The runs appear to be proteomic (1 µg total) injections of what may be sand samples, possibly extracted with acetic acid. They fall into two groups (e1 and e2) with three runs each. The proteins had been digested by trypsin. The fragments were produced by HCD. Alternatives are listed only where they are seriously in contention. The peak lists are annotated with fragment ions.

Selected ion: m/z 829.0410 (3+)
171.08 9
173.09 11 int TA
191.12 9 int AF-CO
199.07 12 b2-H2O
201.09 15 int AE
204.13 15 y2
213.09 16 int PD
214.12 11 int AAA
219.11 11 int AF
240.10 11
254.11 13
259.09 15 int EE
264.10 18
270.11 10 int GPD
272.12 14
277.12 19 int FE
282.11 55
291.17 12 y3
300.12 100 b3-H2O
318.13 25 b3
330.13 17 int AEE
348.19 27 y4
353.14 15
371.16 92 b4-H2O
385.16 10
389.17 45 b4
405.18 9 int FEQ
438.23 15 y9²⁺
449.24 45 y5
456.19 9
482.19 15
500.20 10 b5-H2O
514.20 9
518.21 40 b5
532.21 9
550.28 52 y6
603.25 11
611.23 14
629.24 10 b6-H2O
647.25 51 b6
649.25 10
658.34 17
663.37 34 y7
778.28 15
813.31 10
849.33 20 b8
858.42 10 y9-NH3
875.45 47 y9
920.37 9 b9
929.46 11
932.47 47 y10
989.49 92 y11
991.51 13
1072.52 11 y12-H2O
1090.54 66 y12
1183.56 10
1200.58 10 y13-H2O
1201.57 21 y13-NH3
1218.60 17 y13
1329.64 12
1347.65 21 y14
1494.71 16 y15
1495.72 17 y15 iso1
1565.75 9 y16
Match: (+42.01)-SSTAEEMAAAFEQTGGPDLTTGSGK
Probability correct: 0.99
Mods: acetylation on the N-terminus
Theoretical neutral mass: 2484.0962 Da
Precursor error: +2.0 ppm
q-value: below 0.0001